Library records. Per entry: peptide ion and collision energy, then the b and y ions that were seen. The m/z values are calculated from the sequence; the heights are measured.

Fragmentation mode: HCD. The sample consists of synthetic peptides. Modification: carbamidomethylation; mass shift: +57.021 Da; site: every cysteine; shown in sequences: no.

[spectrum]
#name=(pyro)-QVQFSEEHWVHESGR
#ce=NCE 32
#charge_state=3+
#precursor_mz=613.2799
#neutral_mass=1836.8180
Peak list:
1253.559 -- 1 (b10)
1154.490 -- 1 (b9)
1136.523 -- 3 (y9)
1007.481 -- 8 (y8)
968.411 -- 1 (b8)
870.422 -- 35 (y7)
814.366 -- 3 (y13²⁺)
750.337 -- 63 (y12²⁺)
684.342 -- 40 (y6)
676.803 -- 95 (y11²⁺)
633.286 -- 18 (y10²⁺)
585.274 -- 61 (y5)
573.267 -- 2 (b5)
568.765 -- 21 (y9²⁺)
504.244 -- 41 (y8²⁺)
486.235 -- 6 (b4)
448.215 -- 29 (y4)
435.714 -- 9 (y7²⁺)
342.675 -- 3 (y6²⁺)
339.166 -- 100 (b3)
319.172 -- 23 (y3)
293.141 -- 18 (y5²⁺)
232.140 -- 4 (y2)
211.108 -- 30 (b2)
175.119 -- 8 (y1)

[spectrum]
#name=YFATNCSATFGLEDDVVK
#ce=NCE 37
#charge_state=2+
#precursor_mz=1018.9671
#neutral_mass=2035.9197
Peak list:
1655.758 -- 2 (y15)
1554.710 -- 3 (y14)
1440.667 -- 4 (y13)
1280.637 -- 10 (y12)
1193.605 -- 11 (y11)
1122.568 -- 19 (y10)
1021.520 -- 21 (y9)
874.452 -- 34 (y8)
817.430 -- 9 (y7)
757.297 -- 2 (b6)
704.346 -- 21 (y6)
597.267 -- 7 (b5)
575.304 -- 26 (y5)
483.224 -- 6 (b4)
460.277 -- 29 (y4)
382.176 -- 22 (b3)
345.250 -- 17 (y3)
311.139 -- 100 (b2)
246.181 -- 37 (y2)
147.113 -- 30 (y1)

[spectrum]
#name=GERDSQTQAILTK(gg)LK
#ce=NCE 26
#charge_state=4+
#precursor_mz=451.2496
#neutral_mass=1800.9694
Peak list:
1086.517 -- 3 (b10)
973.433 -- 18 (b9)
902.396 -- 2 (b8)
900.588 -- 10 (y7)
829.551 -- 10 (y6)
774.338 -- 7 (b7)
716.466 -- 78 (y5)
673.290 -- 23 (b6)
650.828 -- 1 (b12²⁺)
603.382 -- 100 (y4)
600.304 -- 2 (b11²⁺)
565.351 -- 5 (y9²⁺)
545.231 -- 8 (b5)
543.762 -- 10 (b10²⁺)
514.827 -- 3 (y8²⁺)
502.335 -- 35 (y3)
487.220 -- 49 (b9²⁺)
458.199 -- 6 (b4)
451.702 -- 18 (b8²⁺)
415.279 -- 1 (y6²⁺)
387.672 -- 12 (b7²⁺)
377.236 -- 1 (y9³⁺)
358.737 -- 11 (y5²⁺)
343.172 -- 2 (b3)
337.149 -- 6 (b6²⁺)
302.195 -- 8 (y4²⁺)
273.119 -- 4 (b5²⁺)
260.197 -- 21 (y2)
251.671 -- 2 (y3²⁺)
229.603 -- 1 (b4²⁺)
187.071 -- 3 (b2)
147.113 -- 9 (y1)

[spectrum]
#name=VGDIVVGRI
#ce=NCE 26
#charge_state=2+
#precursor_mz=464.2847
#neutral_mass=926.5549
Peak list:
828.494 -- 50 (y8)
771.472 -- 28 (y7)
656.445 -- 23 (y6)
583.345 -- 2 (b6)
543.361 -- 100 (y5)
484.277 -- 11 (b5)
444.293 -- 69 (y4)
398.737 -- 1 (b8²⁺)
385.208 -- 25 (b4)
345.224 -- 28 (y3)
328.726 -- 2 (y6²⁺)
288.203 -- 1 (y2)
272.184 -- 1 (y5²⁺)
272.124 -- 53 (b3)
157.097 -- 12 (b2)
132.102 -- 2 (y1)